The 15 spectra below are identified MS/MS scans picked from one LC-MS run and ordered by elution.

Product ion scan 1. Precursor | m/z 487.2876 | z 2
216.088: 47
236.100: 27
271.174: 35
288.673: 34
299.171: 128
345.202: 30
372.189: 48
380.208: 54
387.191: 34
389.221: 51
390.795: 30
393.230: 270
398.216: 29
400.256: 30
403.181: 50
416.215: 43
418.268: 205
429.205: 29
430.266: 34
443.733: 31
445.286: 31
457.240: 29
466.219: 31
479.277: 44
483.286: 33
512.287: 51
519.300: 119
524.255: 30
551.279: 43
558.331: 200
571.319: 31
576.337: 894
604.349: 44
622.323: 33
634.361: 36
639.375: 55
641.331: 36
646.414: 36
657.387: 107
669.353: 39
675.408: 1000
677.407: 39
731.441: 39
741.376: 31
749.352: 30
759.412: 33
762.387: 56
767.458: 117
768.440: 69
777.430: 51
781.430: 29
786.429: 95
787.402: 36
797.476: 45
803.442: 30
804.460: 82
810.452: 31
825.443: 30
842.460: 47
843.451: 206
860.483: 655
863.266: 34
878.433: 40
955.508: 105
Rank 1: LGQVGTGTLK
Est. probability: 90%
Mods: none
Chemical formula: C42H76N12O14
Order taken from the database: G2-Q3, G5-T6, G7-K10
Fragment ions: a3 271.174, y6(2+) 288.673, b3 299.171, y8-H2O(2+) 393.230, y4-H2O 400.256, y4 418.268, y6-H2O 558.331, y6 576.337, y7-H2O 657.387, y7 675.408, y8-NH3 786.429, y9-NH3 843.451, y9 860.483

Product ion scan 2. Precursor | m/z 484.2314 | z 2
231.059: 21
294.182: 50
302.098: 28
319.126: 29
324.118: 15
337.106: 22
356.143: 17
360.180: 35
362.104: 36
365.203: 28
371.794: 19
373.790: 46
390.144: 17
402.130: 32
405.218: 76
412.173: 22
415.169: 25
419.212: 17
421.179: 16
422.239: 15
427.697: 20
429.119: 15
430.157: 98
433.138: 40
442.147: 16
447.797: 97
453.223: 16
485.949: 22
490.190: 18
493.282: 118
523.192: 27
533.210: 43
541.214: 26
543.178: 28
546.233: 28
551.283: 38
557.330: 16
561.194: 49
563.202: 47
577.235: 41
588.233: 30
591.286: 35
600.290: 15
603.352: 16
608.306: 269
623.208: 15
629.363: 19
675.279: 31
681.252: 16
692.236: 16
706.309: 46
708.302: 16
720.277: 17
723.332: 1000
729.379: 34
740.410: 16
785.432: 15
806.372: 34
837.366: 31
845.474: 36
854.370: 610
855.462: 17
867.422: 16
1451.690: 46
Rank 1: LMDDAQFK
Est. probability: 99%
Mods: none
Chemical formula: C42H66N10O14S
Order taken from the database: F7-K8
Fragment ions: y2 294.182, DDA internal 302.098, MDD internal 362.104, y3-NH3 405.218, y3 422.239, y7(2+) 427.697, DDAQ internal 430.157, MDDA internal 433.138, y4 493.282, b5 546.233, y5-NH3 591.286, y5 608.306, y6-NH3 706.309, y6 723.332, y7 854.370

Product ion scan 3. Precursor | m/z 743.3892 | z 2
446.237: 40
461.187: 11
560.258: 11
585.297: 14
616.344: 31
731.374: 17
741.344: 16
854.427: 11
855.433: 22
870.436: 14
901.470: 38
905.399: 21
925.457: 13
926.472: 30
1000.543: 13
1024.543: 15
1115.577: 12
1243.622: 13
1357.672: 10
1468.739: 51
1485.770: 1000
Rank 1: KNQDVGLDGLPSSR
Est. probability: 90%
Mods: none
Chemical formula: C61H104N20O23
Order taken from the database: G6-L7, G9-L10, P11-R14
Fragment ions: y4 446.237, b5 585.297, y6 616.344, y7 731.374, b8 870.436, y9 901.470, y10 1000.543, y11 1115.577, y12 1243.622, y13 1357.672, prec 1485.770
Probable co-eluting peptide: ETTEVALSESQYK/2 at m/z 742.86, with b4 461.187, b5 560.258, y6 741.344, y7 854.427

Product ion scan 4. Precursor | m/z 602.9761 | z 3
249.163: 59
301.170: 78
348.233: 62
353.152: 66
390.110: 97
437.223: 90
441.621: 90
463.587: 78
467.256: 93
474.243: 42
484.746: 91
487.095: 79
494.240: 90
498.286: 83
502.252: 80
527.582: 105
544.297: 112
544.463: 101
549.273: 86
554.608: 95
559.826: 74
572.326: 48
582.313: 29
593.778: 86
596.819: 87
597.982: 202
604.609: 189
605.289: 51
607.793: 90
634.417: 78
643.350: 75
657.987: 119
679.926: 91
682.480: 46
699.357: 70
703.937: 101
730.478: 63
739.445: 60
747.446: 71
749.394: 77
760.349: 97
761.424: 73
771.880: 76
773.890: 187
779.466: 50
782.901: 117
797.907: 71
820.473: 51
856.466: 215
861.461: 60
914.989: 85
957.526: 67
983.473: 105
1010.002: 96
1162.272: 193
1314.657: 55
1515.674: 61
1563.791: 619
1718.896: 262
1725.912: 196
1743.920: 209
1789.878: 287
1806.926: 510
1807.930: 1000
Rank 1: DKDYINTHNLVM[Oxidation]VTK
Est. probability: 90%
Mods: oxidation on M12
Chemical formula: C78H127N21O26S
Order taken from the database: D1-K2, D3-Y4, I5-T7, N9-L10, V11-K15
Fragment ions: b8(2+) 494.240, b10(2+) 607.793, y11(2+) 643.350, b13-NH3(2+) 771.880, y13-NH3(2+) 773.890, y7 820.473, y8 957.526, y13 1563.791, prec 1806.926, prec iso1 1807.930

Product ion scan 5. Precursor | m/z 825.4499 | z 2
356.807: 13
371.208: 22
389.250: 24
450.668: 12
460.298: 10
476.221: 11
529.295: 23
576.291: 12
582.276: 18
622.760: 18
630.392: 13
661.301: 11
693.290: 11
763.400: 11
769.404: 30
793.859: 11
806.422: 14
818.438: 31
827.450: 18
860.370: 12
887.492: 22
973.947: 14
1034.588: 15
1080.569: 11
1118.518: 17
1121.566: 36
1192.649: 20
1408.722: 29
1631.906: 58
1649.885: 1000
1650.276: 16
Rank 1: IKESASFQEGLATLR
Est. probability: 90%
Mods: none
Chemical formula: C72H120N20O24
Order taken from the database: I1-K2, E3-S4, S6-F7, Q8-E9, G10-A12, T13-R15
Fragment ions: y3 389.250, b5 529.295, y6 630.392, b7 763.400, y8 887.492, y11 1192.649, y13 1408.722, prec 1649.885

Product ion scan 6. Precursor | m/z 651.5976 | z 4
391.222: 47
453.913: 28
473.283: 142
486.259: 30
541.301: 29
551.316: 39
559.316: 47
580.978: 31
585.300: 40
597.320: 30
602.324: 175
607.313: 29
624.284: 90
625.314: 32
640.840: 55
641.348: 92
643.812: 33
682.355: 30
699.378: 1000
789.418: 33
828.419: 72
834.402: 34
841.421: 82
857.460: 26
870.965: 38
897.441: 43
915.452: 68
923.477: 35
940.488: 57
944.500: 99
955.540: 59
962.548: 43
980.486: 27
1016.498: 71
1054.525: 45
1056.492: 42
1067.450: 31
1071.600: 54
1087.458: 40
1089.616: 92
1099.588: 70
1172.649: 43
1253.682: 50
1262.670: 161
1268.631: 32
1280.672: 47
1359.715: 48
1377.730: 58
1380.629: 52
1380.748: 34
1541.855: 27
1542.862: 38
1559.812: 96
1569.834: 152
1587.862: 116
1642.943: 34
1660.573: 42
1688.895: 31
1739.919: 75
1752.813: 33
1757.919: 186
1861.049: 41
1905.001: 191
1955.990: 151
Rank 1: EGNSILRPIHYPPITSEPENAIR
Est. probability: 90%
Mods: none
Chemical formula: C115H183N33O36
Order taken from the database: E1-Y11, P13-I14, N20-R23
Fragment ions: y4 473.283, y5-NH3 585.300, y5 602.324, PPITSE internal 625.314, b11(2+) 640.840, y6-NH3 682.355, y6 699.378, y7 828.419, y8-H2O 897.441, y8 915.452, b9-H2O 962.548, y9 1016.498, b11-H2O 1262.670, b11 1280.672, b12-H2O 1359.715, b12 1377.730, b14 1587.862, b15 1688.895, b16-H2O 1757.919

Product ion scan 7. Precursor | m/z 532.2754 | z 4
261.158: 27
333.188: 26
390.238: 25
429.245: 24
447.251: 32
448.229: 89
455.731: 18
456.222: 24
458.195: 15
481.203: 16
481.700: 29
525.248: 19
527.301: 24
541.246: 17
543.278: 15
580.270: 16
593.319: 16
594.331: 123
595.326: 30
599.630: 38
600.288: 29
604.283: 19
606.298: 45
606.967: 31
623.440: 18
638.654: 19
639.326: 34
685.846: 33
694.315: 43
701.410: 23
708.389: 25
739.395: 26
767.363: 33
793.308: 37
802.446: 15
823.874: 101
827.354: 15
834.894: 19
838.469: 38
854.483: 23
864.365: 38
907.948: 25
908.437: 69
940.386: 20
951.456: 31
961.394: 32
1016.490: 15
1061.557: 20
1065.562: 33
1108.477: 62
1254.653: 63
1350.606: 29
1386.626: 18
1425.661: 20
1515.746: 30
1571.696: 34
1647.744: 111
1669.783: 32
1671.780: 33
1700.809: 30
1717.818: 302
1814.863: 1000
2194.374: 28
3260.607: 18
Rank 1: VLVPANYDREDFIFGKDK
Est. probability: 90%
Mods: none
Chemical formula: C98H148N24O29
Order taken from the database: V1-L2, A5-D8, R9-D11, F12-I13, K16-K18
Fragment ions: y3 390.238, y4-H2O 429.245, y4 447.251, y5 594.331, y16(3+) 638.654, y7 854.483, y15(2+) 907.948, y10 1254.653, b13-NH3 1515.746, y14-NH3 1700.809, y14 1717.818, y15 1814.863

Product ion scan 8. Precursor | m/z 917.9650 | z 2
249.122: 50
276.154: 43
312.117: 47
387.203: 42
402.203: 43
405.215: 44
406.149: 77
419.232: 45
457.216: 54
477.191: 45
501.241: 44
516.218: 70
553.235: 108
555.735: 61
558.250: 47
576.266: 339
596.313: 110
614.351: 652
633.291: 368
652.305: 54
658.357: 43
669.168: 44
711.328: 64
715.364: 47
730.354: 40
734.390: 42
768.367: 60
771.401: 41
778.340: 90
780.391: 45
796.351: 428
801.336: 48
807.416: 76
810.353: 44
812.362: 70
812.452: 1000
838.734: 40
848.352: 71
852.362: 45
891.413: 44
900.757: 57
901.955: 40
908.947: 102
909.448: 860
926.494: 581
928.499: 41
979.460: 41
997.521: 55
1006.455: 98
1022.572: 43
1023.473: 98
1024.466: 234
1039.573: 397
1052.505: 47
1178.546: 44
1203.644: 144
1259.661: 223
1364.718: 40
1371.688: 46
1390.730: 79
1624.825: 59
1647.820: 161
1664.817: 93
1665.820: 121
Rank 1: AVFEEGYLNPTPIQEK
Est. probability: 99%
Mods: none
Chemical formula: C84H127N19O27
Order taken from the database: A1-V2, F3-E5, P10-T11, P12-Q14, E15-K16
Fragment ions: y2 276.154, b5-H2O 558.250, b5 576.266, y5 614.351, b6 633.291, b7-H2O 778.340, b7 796.351, y7 812.452, y8 926.494, b9-NH3 1006.455, b9 1023.473, y9 1039.573, y11 1259.661, y12-NH3 1371.688, y14 1664.817, y14 iso1 1665.820

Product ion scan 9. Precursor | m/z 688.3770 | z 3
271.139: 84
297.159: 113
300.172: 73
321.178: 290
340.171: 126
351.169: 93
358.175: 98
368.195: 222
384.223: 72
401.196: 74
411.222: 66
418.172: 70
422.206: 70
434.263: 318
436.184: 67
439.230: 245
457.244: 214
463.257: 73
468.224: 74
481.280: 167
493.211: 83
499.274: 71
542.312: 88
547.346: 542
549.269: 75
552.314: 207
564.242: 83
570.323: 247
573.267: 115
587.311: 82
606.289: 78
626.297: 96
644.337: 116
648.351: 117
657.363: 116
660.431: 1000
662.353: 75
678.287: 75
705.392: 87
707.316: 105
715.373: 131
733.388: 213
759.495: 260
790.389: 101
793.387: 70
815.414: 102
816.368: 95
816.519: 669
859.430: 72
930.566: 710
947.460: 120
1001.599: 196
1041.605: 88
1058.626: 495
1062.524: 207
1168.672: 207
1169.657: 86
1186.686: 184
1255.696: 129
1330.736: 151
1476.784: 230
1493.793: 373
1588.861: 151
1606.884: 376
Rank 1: GAAASVLYGSQGANGVILLSSK
Est. probability: 99%
Mods: none
Chemical formula: C90H151N25O30
Order taken from the database: G1-A4, G9-S10, S20-K22
Fragment ions: b4 271.139, y3 321.178, b5 358.175, NGVI internal 384.223, y4 434.263, YGSQ internal 436.184, b6-H2O 439.230, b6 457.244, SVLY internal 463.257, y5 547.346, b7-H2O 552.314, b7 570.323, y14-NH3(2+) 657.363, y6 660.431, a8 705.392, b8-H2O 715.373, b8 733.388, y7 759.495, y8 816.519, b10-H2O 859.430, y9 930.566, y10 1001.599, y11-NH3 1041.605, y11 1058.626, b12 1062.524, y12-H2O 1168.672, y12-NH3 1169.657, y12 1186.686, y13-H2O 1255.696, y14 1330.736, y15-NH3 1476.784, y15 1493.793, y16-H2O 1588.861, y16 1606.884

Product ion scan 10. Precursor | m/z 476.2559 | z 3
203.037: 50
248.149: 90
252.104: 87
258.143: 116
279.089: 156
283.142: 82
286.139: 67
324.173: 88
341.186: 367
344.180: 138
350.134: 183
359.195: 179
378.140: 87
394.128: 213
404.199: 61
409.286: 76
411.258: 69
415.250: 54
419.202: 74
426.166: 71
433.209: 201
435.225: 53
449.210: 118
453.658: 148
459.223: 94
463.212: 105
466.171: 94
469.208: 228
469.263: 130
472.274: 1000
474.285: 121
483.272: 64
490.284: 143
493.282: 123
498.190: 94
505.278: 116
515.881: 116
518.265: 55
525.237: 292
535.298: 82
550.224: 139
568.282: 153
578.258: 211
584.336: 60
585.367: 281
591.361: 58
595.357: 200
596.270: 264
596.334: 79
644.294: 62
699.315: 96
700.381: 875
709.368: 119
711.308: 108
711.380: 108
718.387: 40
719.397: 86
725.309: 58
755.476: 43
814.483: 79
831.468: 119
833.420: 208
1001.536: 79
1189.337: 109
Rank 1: VFYDAIDIIETK
Est. probability: 90%
Mods: none
Chemical formula: C67H103N13O21
Order taken from the database: V1-D4, D7-I8, I9-K12
Fragment ions: IET internal 344.180, YDA internal 350.134, y3-H2O 359.195, FYD internal 426.166, y4-H2O 472.274, y4 490.284, b4 525.237, b5-H2O 578.258, y5-H2O 585.367, b5 596.270, y6-H2O 700.381, b6 709.368, y6 718.387, y7 831.468

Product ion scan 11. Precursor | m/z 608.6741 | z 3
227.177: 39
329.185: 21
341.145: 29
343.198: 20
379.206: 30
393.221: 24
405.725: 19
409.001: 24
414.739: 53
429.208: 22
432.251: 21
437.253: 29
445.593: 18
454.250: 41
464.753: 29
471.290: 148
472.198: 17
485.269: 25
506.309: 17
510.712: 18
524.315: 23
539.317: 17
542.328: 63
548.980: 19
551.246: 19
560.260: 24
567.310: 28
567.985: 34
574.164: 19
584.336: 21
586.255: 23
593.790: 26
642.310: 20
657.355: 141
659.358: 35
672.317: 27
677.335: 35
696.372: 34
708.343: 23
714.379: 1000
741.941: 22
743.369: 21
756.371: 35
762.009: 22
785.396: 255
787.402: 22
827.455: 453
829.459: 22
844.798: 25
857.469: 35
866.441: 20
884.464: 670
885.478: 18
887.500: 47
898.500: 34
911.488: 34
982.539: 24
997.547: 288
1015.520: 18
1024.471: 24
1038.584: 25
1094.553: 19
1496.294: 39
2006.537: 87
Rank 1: KAGDWGGLVILGDAPINK
Est. probability: 90%
Mods: none
Chemical formula: C83H134N22O24
Order taken from the database: K1-G7, P15-K18
Fragment ions: IL internal 227.177, y6(2+) 329.185, GDAP internal 341.145, y8-NH3(2+) 405.725, y4 471.290, y5 542.328, b12(2+) 584.336, y6 657.355, b7 672.317, y7-H2O 696.372, y7 714.379, b8 785.396, y8 827.455, b9-H2O 866.441, b9 884.464, b10 997.547

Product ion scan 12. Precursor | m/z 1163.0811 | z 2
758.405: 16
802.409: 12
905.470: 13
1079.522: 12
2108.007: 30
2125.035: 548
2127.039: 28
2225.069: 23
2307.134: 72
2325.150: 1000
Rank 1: VTPPYSLFNNINYGDLQNQK
Est. probability: 90%
Mods: none
Chemical formula: C105H157N27O33
Order taken from the database: V1-T2, P3-L7, N9-I11, N12-Y13, G14-K20
Fragment ions: b7 758.405, y7 802.409, b8 905.470, y9 1079.522, y18-NH3 2108.007, y18 2125.035, prec 2325.150

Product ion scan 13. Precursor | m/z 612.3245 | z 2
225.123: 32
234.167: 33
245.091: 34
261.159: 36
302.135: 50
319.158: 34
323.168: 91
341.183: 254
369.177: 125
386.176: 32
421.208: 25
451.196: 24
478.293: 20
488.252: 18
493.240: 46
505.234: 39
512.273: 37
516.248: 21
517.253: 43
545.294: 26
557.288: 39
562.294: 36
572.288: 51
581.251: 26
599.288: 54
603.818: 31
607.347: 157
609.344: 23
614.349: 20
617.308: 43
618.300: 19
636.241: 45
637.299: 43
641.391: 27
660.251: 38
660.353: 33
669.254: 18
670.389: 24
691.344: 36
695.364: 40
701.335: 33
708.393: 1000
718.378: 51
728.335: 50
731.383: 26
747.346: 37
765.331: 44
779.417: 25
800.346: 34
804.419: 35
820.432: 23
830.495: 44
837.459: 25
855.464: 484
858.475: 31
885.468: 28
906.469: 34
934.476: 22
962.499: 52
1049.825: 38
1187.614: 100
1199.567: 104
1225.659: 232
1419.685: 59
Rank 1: [Gln->pyro-Glu]-QGSLFTEAFLK
Est. probability: 90%
Mods: cyclisation to pyroglutamate on the N-terminus
Chemical formula: C58H86N12O17
Order taken from the database: Q1-L4, E7-K11
Fragment ions: LF internal 261.159, TEA internal 302.135, a4 341.183, b4 369.177, a5 488.252, b5 516.248, b6-H2O 599.288, y5 607.347, y6 708.393, b8-NH3 800.346, y7-H2O 837.459, y7 855.464

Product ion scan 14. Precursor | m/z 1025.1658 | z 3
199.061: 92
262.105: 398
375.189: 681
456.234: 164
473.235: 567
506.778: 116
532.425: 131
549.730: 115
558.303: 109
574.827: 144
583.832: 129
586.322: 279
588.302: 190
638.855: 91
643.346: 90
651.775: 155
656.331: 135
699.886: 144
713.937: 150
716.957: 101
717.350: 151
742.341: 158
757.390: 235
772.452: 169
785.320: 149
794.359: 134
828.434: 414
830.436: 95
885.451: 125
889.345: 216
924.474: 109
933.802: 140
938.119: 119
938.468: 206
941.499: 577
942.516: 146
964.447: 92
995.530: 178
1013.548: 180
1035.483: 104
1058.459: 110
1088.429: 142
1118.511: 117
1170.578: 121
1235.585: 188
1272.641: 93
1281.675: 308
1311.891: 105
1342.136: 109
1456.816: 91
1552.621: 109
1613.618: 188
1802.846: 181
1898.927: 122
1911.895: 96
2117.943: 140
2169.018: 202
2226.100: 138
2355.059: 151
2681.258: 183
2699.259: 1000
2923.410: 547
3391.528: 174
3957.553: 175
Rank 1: SATNVLGNALATSVVGQWEGNDTAENVIEN
Est. probability: 90%
Mods: none
Chemical formula: C129H205N37O50
Order taken from the database: S1-V5, A11-E19, N21-A24, N26-V27, E29-N30
Fragment ions: y2 262.105, y3 375.189, b5 473.235, b6 586.322, y5 588.302, b7 643.346, y6 717.350, b8 757.390, b9 828.434, b10-NH3 924.474, b10 941.499, b11-NH3 995.530, y10 1118.511, b14-H2O 1281.675, b19 1898.927, b27-H2O 2681.258, b27 2699.259, b29-H2O 2923.410

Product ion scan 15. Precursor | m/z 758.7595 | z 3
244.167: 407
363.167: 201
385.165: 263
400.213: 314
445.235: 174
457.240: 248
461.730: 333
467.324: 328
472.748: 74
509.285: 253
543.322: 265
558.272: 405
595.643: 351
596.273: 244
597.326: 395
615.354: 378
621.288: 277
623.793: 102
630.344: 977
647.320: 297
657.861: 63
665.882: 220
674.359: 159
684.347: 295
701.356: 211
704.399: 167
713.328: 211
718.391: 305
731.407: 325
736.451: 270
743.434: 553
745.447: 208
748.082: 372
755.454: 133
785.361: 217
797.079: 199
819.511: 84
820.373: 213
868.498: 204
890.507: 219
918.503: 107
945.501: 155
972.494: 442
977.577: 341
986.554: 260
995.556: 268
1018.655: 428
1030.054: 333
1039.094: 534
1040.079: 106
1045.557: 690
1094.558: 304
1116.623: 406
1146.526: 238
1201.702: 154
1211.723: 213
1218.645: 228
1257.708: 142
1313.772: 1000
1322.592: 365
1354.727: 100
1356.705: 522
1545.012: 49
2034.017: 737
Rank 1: VVSILDKFDVLTNSISEGLPK
Est. probability: 90%
Mods: none
Chemical formula: C103H172N24O33
Order taken from the database: V1-K7, F8-D9, N13-S14, E17-L19, P20-K21
Fragment ions: y2 244.167, y9(2+) 472.748, b9(2+) 509.285, y5 543.322, b11(2+) 615.354, y6 630.344, b12(2+) 665.882, y7 743.434, b7 755.454, y18-NH3(2+) 986.554, y19-NH3(2+) 1030.054, y10 1045.557, b10 1116.623, b11-H2O 1211.723, y12 1257.708, y13-H2O 1354.727

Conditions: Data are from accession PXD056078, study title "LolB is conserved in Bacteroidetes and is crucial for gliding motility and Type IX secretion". Species: Flavobacterium johnsoniae. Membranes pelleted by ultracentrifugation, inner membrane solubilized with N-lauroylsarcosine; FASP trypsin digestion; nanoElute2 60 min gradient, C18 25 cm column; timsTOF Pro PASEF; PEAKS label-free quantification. The protease here was trypsin. Mass spectrometer: timsTOF Pro.